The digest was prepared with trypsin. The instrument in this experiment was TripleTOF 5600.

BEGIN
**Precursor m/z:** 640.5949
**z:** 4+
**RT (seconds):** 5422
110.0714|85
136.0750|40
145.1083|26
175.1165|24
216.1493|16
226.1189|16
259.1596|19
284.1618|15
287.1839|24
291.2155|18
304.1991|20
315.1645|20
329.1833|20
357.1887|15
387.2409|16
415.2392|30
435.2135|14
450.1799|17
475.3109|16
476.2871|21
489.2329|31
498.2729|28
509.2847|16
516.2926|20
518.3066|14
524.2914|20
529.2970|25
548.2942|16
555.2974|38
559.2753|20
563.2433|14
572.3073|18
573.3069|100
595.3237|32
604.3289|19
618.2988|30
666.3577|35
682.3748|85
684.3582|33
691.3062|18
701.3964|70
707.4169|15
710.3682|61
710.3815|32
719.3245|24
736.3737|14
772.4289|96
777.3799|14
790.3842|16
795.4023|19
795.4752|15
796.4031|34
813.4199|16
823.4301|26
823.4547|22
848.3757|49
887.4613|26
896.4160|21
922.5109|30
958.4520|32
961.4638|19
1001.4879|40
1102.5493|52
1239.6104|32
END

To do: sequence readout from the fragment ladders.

Taking the precursor at m/z 640.5949 with its charge of 4+, we get a neutral mass of 2558.350 Da.

y ions: C-terminus first, starting mass water plus a proton (19.018):
y1 175.1165: +156.0987 = R
y ion 476.2871: +301.1706 = a gap that this step does not resolve
y ion 701.3964: +225.1093 = maybe P + Q; order not shown
y ion 772.4289: +71.0325 = A
y ion 887.4613: +115.0324 = D
y ion 1001.4879: +114.0266 = N
y ion 1102.5493: +101.0614 = T
y ion 1239.6104: +137.0611 = H
Interval from the last y ion to the full peptide (MH+): 1319.75 = a gap that this step does not resolve

b fragments, read from the N-terminus, starting with one proton (1.007):
b1 216.1493: +215.1420 = A with the terminal +144.10
b2 287.1839: +71.0346 = A
b3 415.2392: +128.0553 = Q
b4 516.2926: +101.0534 = T
b5 573.3069: +57.0143 = G
b6 710.3682: +137.0613 = H
b7 823.4547: +113.0865 = L/I
b8 922.5109: +99.0562 = V

b 922.5109 plus y 1239.6104 differs from the neutral mass plus two protons by 398.24 = a gap that this step does not resolve

Result: [iTRAQ4plex]-AAQTGHLV[398.24 Da]HTNDA[225.1093 Da][301.1706 Da]R, incomplete where a mass is shown. Any L could be I.

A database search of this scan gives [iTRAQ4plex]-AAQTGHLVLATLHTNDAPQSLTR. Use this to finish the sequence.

398.24 = LATL (calculated 398.253)
225.1093 = PQ (calculated 225.111)
301.1706 = SLT (calculated 301.164)
Whole peptide: calculated 2558.369 Da, measured 2558.350.

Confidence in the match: 99%
Peak labels: 110.07 [Imm-H], 145.11 [whole tag], 175.12 [y1], 216.15 [b1], 226.12 [int. PQ], 287.18 [b2], 329.18 [int. QSL], 387.24 [a3], 415.24 [b3], 476.29 [y4], 498.27 [b4-18], 516.29 [b4], 518.31 [b9(2+)], 555.30 [b5-18], 573.31 [b5], 682.37 [a6], 684.36 [y6-17], 701.40 [y6], 710.37 [b6], 772.43 [y7], 823.45 [b7], 887.46 [y8], 922.51 [b8], 1001.49 [y9], 1102.55 [y10], 1239.61 [y11]